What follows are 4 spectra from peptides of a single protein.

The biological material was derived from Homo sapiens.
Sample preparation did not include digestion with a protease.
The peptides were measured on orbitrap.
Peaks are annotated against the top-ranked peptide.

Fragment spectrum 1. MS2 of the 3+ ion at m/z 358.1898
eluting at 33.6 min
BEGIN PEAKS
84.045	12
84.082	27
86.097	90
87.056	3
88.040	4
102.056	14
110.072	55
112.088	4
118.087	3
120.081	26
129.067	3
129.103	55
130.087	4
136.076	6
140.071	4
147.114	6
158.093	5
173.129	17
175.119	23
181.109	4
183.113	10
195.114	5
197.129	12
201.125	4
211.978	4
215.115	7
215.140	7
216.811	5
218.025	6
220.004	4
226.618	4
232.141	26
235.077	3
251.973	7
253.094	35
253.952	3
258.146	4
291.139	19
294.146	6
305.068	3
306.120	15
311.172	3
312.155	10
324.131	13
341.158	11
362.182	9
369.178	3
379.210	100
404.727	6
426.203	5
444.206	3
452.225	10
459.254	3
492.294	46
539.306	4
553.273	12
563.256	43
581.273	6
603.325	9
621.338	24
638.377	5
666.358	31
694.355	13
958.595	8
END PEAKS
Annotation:
y1 175.119
y2 232.141
y3 379.210
y4 492.294
y5 621.338
y5 2+ 311.172
b2 253.094
b3 324.131
b4 452.225
b4 2+ 226.618
b5 581.273
b5 2+ 291.139
b6 694.355
y1-NH3 158.093
y2-NH3 215.115
y3-NH3 362.182
y5-H2O 603.325
b3-H2O 306.120
b5-H2O 563.256
a5 553.273
a6 666.358
int(KE) 258.146
immonium E-H2O 84.045
immonium K-NH3 84.082
immonium L/I 86.097
immonium D 88.040
immonium E 102.056
immonium H 110.072
immonium R-NH3 112.088
immonium F 120.081
Top candidate: HDAKEIFGR
Assignment confidence: firm

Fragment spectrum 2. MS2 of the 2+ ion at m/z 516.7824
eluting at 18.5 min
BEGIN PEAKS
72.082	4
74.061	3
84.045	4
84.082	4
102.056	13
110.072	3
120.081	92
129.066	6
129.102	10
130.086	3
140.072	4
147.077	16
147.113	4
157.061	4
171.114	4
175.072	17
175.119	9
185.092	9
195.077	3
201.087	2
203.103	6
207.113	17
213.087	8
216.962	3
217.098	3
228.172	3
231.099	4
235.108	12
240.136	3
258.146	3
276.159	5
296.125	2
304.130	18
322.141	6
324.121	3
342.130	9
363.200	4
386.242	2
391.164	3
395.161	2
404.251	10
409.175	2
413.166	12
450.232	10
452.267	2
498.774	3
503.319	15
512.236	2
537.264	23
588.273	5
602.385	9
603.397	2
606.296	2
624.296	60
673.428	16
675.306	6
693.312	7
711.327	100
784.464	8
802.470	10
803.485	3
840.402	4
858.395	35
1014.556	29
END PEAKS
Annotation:
y1 147.113
y2 276.159
y3 404.251
y4 503.319
y5 602.385
y6 673.428
y7 802.470
y8 2+ 452.267
b2 231.099
y1-H2O 129.102
y1-NH3 130.086
y2-H2O 258.146
y3-H2O 386.242
y7-H2O 784.464
b2-H2O 213.087
b3-H2O 342.130
b4-H2O 413.166
b5-H2O 512.236
a1 102.056
a2 203.103
immonium V 72.082
immonium T 74.061
immonium E-H2O 84.045
immonium K-NH3 84.082
Top candidate: ETEAVVKEK
Assignment confidence: firm

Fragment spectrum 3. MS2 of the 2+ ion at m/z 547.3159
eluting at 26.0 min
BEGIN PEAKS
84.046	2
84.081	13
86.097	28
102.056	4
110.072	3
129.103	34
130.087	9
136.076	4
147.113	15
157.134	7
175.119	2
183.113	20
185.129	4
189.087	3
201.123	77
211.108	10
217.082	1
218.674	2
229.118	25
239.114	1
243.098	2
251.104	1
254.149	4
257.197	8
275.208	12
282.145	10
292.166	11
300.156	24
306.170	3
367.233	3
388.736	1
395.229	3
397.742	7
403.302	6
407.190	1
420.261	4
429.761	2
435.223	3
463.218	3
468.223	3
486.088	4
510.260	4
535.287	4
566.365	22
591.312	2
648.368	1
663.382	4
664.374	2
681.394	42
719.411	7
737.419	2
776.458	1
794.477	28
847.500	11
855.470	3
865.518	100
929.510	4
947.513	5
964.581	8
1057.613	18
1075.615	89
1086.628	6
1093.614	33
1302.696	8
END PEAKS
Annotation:
y1 147.113
y2 275.208
y3 403.302
y4 566.365
y5 681.394
y6 794.477
y6 2+ 397.742
y7 865.518
y8 964.581
b2 229.118
b3 300.156
b8 947.513
y1-H2O 129.103
y1-NH3 130.087
y2-H2O 257.197
y5-H2O 663.382
y5-NH3 664.374
y6-H2O 2+ 388.736
y7-H2O 847.500
b2-H2O 211.108
b3-H2O 282.145
b4-H2O 395.229
b5-H2O 510.260
b8-H2O 929.510
a1 102.056
a2 201.123
int(AL-CO) 157.134
int(AL) 185.129
int(YK) 292.166
int(DYK) 407.190
int(YKK) 420.261
int(ALDY) 463.218
int(DYKK) 535.287
immonium E-H2O 84.046
immonium K-NH3 84.081
immonium L/I 86.097
immonium Y 136.076
Top candidate: EVALDYKKK
Assignment confidence: firm

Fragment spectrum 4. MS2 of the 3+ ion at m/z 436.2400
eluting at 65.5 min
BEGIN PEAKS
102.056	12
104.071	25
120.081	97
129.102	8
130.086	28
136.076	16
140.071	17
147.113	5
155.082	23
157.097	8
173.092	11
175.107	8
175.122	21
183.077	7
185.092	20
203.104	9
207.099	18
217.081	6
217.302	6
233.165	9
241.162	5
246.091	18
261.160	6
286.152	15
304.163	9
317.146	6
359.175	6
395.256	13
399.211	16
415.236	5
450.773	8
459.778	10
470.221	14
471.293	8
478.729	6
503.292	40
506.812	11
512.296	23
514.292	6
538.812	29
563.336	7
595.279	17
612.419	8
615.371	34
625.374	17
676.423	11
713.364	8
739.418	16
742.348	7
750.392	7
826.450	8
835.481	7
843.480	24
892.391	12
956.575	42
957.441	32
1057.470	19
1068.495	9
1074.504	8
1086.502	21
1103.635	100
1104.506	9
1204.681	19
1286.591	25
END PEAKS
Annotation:
y1 147.113
y4 563.336
y5 676.423
y6 2+ 395.256
y7 2+ 459.778
y8 2+ 503.292
y9 2+ 538.812
y1-H2O 129.102
y1-NH3 130.086
y5-CH4SO 612.419
y7-H2O 2+ 450.773
y8-CH4SO 2+ 471.293
y9-CH4SO 2+ 506.812
a1 102.056
a2 203.104
Top candidate: ETASELLM(+15.99)RLK
Assignment confidence: firm

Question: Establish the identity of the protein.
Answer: Spectrin beta chain, non-erythrocytic 1 (SPTBN1, Q01082).